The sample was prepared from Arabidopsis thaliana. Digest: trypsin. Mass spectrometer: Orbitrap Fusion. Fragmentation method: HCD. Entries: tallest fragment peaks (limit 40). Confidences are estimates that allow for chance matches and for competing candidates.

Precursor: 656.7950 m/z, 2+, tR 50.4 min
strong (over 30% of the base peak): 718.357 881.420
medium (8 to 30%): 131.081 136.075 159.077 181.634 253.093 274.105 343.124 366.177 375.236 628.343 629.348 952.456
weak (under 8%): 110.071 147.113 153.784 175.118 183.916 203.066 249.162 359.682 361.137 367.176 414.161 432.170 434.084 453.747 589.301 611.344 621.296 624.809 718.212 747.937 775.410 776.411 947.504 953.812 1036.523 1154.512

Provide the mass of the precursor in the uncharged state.
1311.575 Da, obtained as 2 × (m/z − 1.00728).

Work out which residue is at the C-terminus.
Arginine, R.

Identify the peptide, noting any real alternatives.
SASDAYPMDISR
P(correct): 98%

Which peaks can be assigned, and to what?
718.357: y6, 881.420: y7, 952.456: y8, 274.105: internal ASD, 136.075: imm. Y, 159.077: b2, 375.236: y3, 343.124: b4-H2O, 131.081: a2, 175.118: y1, 414.161: b5-H2O, 1154.512: y10, 359.682: y6^2, 432.170: b5, 621.296: y5, 203.066: internal SD, 361.137: b4

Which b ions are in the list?
b2, b4 and b5.

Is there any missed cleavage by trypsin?
It has none.